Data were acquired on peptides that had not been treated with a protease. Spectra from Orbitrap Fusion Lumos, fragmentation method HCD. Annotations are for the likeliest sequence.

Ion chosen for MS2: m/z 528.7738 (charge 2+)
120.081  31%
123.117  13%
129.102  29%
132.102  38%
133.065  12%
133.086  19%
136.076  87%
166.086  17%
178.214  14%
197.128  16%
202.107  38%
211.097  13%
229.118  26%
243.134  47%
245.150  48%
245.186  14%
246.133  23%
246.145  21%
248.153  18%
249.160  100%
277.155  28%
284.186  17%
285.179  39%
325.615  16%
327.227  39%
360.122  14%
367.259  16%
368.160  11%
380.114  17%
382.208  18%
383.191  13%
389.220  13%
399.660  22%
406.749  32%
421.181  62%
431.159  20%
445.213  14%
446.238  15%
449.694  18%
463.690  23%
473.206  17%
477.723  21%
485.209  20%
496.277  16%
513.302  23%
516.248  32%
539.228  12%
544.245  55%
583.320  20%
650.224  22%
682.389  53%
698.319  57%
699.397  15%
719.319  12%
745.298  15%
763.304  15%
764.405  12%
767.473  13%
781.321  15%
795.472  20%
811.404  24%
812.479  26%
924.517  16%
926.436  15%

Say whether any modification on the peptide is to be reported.
Yes, as follows: oxidation on M3.

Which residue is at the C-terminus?
That is leucine or isoleucine (L/I).

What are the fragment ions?
698.319 b7, 544.245 b5, 132.102 y1, 516.248 a5, 229.118 y2-NH3, 811.404 b8, 513.302 y5, 246.145 y2, 431.159 b4, 496.277 y5-NH3

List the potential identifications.
APM(+15.99)DIPGLNL - 0.99